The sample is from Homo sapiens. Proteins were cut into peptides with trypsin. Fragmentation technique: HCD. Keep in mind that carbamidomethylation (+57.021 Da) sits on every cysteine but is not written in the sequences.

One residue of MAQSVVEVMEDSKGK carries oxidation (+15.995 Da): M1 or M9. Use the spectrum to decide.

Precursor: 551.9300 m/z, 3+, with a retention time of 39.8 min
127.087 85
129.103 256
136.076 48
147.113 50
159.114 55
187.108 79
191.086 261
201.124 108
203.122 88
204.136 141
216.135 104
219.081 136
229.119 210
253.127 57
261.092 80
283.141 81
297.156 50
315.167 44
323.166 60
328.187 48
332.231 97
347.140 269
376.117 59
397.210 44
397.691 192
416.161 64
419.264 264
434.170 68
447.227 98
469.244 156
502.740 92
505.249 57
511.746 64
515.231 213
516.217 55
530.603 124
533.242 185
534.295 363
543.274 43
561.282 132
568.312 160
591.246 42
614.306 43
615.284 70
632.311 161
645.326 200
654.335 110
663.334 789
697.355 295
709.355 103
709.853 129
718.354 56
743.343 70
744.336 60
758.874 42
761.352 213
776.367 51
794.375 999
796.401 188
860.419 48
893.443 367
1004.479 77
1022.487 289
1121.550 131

Evidence: y7 at 794.375, y8 at 893.443 and y9 at 1022.487. Fits M1. Does not fit M9. The modification resides on M1; written in full, M[+15.9949]AQSVVEVMEDSKGK.

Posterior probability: 90%
Labelled peaks: 129.103 y1-H2O, 147.113 y1, 187.108 y2-NH3, 191.086 a2, 201.124 int. VE-CO, 204.136 y2, 216.135 int. SK, 219.081 b2, 229.119 int. VE, 261.092 int. ME, 283.141 b3-CH4SO, 297.156 int. QSV-H2O, 315.167 int. QSV, 323.166 y6-H2O^2, 328.187 int. VVE, 332.231 y3, 347.140 b3, 376.117 int. MED, 397.691 y7^2, 416.161 b4-H2O, 419.264 y4, 434.170 b4, 447.227 y8^2, 469.244 b5-CH4SO, 502.740 y9-H2O^2, 505.249 a5, 511.746 y9^2, 515.231 b5-H2O, 516.217 b5-NH3, 530.603 prec-CH4SO^3, 533.242 b5, 534.295 y5, 561.282 y10^2, 568.312 b6-CH4SO, 615.284 b6-NH3, 632.311 b6, 645.326 y6-H2O, 654.335 y12^2, 663.334 y6, 697.355 b7-CH4SO, 709.355 y13-H2O^2, 709.853 y13-NH3^2, 743.343 b7-H2O, 761.352 b7, 776.367 y7-H2O, 794.375 y7, 860.419 b8, 893.443 y8, 1004.479 y9-H2O, 1022.487 y9, 1121.550 y10